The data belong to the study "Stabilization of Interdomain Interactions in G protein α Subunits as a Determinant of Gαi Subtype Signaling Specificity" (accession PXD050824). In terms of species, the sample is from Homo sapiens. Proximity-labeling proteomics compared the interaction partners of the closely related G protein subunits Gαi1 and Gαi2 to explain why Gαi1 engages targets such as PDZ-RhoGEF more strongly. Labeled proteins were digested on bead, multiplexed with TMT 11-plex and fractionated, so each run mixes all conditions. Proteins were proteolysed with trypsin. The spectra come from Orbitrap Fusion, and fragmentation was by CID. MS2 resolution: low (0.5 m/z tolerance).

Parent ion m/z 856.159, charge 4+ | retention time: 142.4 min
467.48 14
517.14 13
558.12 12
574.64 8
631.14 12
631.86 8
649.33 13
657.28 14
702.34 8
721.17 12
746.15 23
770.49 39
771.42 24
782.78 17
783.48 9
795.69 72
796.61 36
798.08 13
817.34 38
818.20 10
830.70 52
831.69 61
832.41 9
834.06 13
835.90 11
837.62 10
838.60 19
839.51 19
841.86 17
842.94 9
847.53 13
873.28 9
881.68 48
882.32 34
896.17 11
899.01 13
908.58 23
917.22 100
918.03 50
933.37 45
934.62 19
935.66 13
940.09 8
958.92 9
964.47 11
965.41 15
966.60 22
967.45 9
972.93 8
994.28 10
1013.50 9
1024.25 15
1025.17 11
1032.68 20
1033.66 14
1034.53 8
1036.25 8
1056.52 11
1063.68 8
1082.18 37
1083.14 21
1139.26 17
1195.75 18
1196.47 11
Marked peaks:
mz,ion
649.33,y5
964.47,y8
1063.68,y9
817.34,y14^2
881.68,y15^2
917.22,y16^2
966.60,y17^2
1024.25,y18^2
1195.75,y21^2
657.28,b4
770.49,b5
933.37,b6
1032.68,b7
832.41,y7-17
771.42,b5 iso1
1033.66,b7 iso1
Peptide: [TMT6plex]-EQVALYVDLDDVAEDDPELVDSIC[Carbamidomethyl]ENAR (prob. 0.90)
Modifications: a TMT 6/10/11-plex tag on the N-terminus and carbamidomethylation on C24
Monoisotopic mass: 3420.6082 Da
Matched intensity: 34%
Cleavages seen: 12 of 27
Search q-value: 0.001
Protein's organism: Homo sapiens
Neutral mass: 3420.607 Da
Order not fixed by the main ion series: E1-A4, D8-D10, D15-L19, D21-I23, C24-R28